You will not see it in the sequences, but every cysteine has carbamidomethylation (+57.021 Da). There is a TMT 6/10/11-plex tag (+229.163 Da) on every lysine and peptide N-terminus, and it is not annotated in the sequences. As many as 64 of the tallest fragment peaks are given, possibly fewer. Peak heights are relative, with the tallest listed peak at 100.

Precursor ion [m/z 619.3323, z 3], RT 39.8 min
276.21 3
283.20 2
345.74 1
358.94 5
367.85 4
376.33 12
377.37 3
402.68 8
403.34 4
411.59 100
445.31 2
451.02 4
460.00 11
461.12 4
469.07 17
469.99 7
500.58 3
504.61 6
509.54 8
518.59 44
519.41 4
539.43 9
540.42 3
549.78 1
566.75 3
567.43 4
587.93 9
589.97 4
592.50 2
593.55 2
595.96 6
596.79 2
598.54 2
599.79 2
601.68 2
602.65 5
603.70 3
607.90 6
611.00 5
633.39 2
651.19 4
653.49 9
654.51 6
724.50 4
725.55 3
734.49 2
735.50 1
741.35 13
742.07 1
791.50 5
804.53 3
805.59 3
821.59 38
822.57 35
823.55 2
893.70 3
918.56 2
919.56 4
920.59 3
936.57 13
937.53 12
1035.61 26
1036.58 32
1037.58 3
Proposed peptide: SQSTTSDVPANYK
Confidence: 0.99
Other candidates: none close
PTMs: only the fixed ones
Elemental formula: C74[13C]8H132N18[15N]2O28
Calculated monoisotopic mass: 1854.9729 Da
Precursor error: +1.2 ppm
Intensity explained: 56%
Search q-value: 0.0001
Protein match: TBC1 domain family member 22B (TBC1D22B, Q9NU19)
Residues: 114-126
Species: Homo sapiens
Precursor neutral mass: 1854.975 Da
Order taken from the database: S1-Q2, S3-T4
Peak identities: 411.59 is b6++, 518.59 is y7++ or b8++, 821.59 is y5, 1035.61 is y7 or b8, 469.07 is b7++, 741.35 is b12++, 936.57 is b7, 376.33 is y1, 460.00 is b7-H2O++, 539.43 is y2, 653.49 is y3, 724.50 is y4, 540.42 is y2 isotope, 377.37 is y1 isotope, 918.56 is b7-H2O, 633.39 is b4, 734.49 is b5, 445.31 is b2

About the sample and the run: Sample source (organism): Homo sapiens. Conditions of this sample: run type: fraction series; strain: Jurkat; material: cells; health: T-cell acute lymphoblastic leukemia cell line; time: 4 hours; tmt channels: vehicle (DMSO) x3, ALV1 1 µM, ALV2 1 µM; fraction: 21. The digest was prepared with trypsin. The measurements used Orbitrap Fusion Lumos as the mass spectrometer and CID for fragmentation. Fragments were measured at unit resolution, so match them within 0.5 m/z.